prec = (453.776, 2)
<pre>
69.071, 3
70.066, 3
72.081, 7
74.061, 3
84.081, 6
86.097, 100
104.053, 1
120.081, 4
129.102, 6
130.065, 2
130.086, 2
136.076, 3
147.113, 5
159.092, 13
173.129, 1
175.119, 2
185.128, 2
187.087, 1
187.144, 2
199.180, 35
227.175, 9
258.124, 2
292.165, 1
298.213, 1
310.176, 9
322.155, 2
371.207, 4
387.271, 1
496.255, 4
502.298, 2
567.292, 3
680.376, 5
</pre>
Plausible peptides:
1) IILAWYK | 0.99
Modified residues: none
Backbone bonds with an ion: 5 of 6
From protein: Ribonuclease 3 (rnc, B6EKM9)
Position in protein: 134-140
Taxon: Aliivibrio salmonicida
Neutral mass: 905.537 Da
Residues whose order the peaks leave open: none
Assigned peaks: y1 = 147.113, y2 = 310.176, y3 = 496.255, y4 = 567.292, y5 = 680.376, b2 = 227.175, y1-H2O = 129.102, y1-NH3 = 130.086, y2-H2O = 292.165, a2 = 199.180, internal LA = 185.128, internal AW = 258.124, internal ILA = 298.213, internal LAW = 371.207, immonium K-NH3 = 84.081, immonium L/I = 86.097, immonium Y = 136.076, immonium W = 159.092

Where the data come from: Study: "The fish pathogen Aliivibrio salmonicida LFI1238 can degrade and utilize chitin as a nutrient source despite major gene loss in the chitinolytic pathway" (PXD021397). The analysed material came from Aliivibrio salmonicida LFI1238. Sample details: strain: LFI1238; medium: minimal medium with 1% beta-chitin as sole carbon source; time: mid-exponential phase. The peptides come from proteins digested with trypsin. Acquisition: HCD on Q Exactive.